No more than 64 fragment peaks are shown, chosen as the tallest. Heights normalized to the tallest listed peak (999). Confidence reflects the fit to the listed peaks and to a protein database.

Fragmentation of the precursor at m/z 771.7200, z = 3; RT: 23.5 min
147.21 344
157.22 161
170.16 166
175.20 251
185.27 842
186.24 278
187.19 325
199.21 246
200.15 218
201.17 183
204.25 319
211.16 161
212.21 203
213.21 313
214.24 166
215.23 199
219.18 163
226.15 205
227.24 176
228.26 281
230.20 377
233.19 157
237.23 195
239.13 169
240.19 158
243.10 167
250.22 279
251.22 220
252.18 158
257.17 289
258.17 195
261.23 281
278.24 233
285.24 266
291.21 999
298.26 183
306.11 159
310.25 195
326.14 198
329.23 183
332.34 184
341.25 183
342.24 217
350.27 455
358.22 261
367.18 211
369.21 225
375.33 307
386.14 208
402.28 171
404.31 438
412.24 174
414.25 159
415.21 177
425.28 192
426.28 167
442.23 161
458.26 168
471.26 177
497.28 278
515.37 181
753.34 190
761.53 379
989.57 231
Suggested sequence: LVHFTHQTSGSEDLTQQISGK (probable)
Chemical formula: C99H157N29O35 | Monoisotopic mass: 2312.1397 Da | Mass error: -0.7 ppm | Bonds covered: 9 of 20 | Neutral mass: 2312.138 Da | Specificity: one end was not made by the enzyme
Explained peaks:
y1	147.21
a2	185.27
y2-NH3	187.19
y2	204.25
b2	213.21
y3	291.21
b3	350.27
y4	404.31
b4	497.28
y5-NH3	515.37
y7	761.53
y9	989.57

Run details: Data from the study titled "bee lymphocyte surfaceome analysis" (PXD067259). Organism of origin: Apis mellifera. The peptides result from digestion with trypsin. The spectra come from Orbitrap Exploris 240, and fragmentation was by HCD. The fragment scans are low resolution (about ±0.5 m/z).